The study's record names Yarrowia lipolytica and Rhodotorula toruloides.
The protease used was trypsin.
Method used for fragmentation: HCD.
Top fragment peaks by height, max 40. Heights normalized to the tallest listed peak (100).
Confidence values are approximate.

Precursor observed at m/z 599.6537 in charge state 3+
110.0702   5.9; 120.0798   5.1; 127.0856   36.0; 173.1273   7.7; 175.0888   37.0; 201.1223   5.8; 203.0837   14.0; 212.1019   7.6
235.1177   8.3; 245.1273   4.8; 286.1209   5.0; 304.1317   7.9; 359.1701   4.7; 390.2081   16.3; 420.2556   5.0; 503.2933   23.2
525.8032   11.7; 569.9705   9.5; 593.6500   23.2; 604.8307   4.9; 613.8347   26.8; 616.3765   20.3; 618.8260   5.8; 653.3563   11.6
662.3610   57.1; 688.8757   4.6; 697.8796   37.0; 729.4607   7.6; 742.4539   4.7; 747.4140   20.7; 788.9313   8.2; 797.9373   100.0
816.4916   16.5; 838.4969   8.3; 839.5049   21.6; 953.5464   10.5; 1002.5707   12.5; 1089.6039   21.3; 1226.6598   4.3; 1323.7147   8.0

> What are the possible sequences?
AMTVAPHSWSILLSQR 0.99

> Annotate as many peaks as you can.
110.0702 [immonium H], 173.1273 [int TV-CO], 175.0888 [a2], 201.1223 [int TV], 203.0837 [b2], 235.1177 [int PH], 286.1209 [b3-H2O], 304.1317 [b3], 390.2081 [y3], 503.2933 [y4], 593.6500 [precursor-H2O(3+)], 604.8307 [y10-H2O(2+)], 613.8347 [y10(2+)], 616.3765 [y5], 653.3563 [y11-H2O(2+)], 662.3610 [y11(2+)], 688.8757 [y12-H2O(2+)], 697.8796 [y12(2+)], 729.4607 [y6], 747.4140 [y13(2+)], 788.9313 [y14-H2O(2+)], 797.9373 [y14(2+)], 816.4916 [y7], 1002.5707 [y8], 1089.6039 [y9], 1226.6598 [y10], 1323.7147 [y11]

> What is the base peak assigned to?
The signal at m/z 797.9373 is annotated y14(2+): the last 14 residues (TVAPHSWSILLSQR), charge 2+.